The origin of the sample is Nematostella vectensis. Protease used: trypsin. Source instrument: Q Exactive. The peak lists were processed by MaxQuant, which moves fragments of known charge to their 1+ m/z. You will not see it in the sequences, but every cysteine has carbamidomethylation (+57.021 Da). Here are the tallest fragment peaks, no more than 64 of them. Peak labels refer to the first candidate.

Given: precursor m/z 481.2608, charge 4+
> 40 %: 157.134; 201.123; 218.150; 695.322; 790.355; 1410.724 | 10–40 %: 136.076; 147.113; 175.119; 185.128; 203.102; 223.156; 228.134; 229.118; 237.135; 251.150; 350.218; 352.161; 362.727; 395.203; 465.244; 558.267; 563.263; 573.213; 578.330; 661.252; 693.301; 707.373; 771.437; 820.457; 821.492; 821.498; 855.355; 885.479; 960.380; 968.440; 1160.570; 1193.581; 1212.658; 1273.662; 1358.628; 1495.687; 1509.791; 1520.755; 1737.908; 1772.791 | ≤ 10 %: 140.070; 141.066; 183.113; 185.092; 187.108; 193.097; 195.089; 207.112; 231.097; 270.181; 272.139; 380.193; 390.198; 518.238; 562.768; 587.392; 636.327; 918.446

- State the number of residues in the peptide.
  A total of 18 residues.

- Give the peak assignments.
  y1 147.11, y2 218.15, y4 390.20, y7 693.30, y8 790.36, y9 918.45, y11 1160.57, y12 1273.66, y13 1410.72, y14 1509.79, y16 1737.91, b2 185.13, y2-NH3 201.12, a2 157.13, internal LVH 350.22, internal HLE 380.19, internal DLVH 465.24, internal PSSEGD 573.21

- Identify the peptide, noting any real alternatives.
  ALDLVHLEIKPSSEGDAK (firm)

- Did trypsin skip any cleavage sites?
  None.

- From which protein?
  Leucine--tRNA ligase (NEMVEDRAFT_v1g107236, A7S771), residues 292 to 309.

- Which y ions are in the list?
  y1, y2, y4, y7, y8, y9, y11, y12, y13, y14 and y16.

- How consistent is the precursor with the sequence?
  Taking 481.2612 as the calculated m/z, the error equals -0.8 ppm.